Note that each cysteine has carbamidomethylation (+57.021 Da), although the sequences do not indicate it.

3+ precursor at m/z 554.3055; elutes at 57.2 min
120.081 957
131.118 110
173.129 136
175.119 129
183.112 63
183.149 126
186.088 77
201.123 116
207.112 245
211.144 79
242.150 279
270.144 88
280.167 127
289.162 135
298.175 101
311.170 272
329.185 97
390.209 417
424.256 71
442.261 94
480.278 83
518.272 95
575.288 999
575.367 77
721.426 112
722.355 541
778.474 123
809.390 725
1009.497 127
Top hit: LQSLPLSLSFGQTGGR
Est. probability: 99%
Lower-ranked matches: nothing close
Monoisotopic mass: 1659.8944 Da; Error: +0.2 ppm; Share of listed intensity explained: 89%; Protein match: Glucose-6-phosphate 1-dehydrogenase (zwf, A0A0H3C940); Protein positions: 399-414; Measured neutral mass: 1659.895 Da
Fragment ions: 175.119 = y1 | 289.162 = y3 | 390.209 = y4 | 518.272 = y5 | 575.288 = y6 | 722.355 = y7 | 809.390 = y8 | 1009.497 = y10 | 242.150 = b2 | 329.185 = b3 | 442.261 = b4 | 311.170 = b3-H2O | 424.256 = b4-H2O | 721.426 = b7-H2O | 173.129 = internal-SL-CO | 183.112 = internal-SL-H2O | 183.149 = internal-LP-CO | 186.088 = internal-GQ | 201.123 = internal-SL | 211.144 = internal-LP | 280.167 = internal-SLP-H2O | 298.175 = internal-SLP | 120.081 = Imm-F

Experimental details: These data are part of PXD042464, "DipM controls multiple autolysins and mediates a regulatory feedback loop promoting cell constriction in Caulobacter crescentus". The biological material was derived from Caulobacter vibrioides. Conditions of this sample: strain: NA1000 derivative; material: cells; extract: anti-FLAG co-immunoprecipitation after formaldehyde crosslinking. The sample was digested using trypsin. Instrument: Q Exactive Plus, HCD.